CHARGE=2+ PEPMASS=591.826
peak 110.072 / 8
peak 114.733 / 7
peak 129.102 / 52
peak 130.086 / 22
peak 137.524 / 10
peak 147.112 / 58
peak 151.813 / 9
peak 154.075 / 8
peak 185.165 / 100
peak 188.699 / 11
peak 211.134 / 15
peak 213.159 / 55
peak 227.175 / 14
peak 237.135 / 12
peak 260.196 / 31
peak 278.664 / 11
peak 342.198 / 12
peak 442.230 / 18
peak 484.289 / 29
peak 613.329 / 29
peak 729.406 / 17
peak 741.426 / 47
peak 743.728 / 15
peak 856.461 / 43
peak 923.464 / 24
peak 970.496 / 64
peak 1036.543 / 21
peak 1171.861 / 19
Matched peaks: 110.072 H immonium; 129.102 y1-H2O; 130.086 y1-NH3; 147.112 y1; 185.165 a2; 213.159 b2; 260.196 y2; 442.230 b4; 484.289 y4; 613.329 y5; 741.426 y6; 856.461 y7; 923.464 b8; 970.496 y8; 1036.543 b9
Candidates, best first:
- VLNDKESHIK	firm
Backbone bonds with an ion: 7 of 9
From protein: Melanoma inhibitory activity protein 2 (MIA2, Q96PC5)
Neutral mass: 1181.637 Da
Order not fixed by the main ion series: V1-L2, S7-H8

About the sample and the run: Species: Homo sapiens. Fragmentation technique: HCD.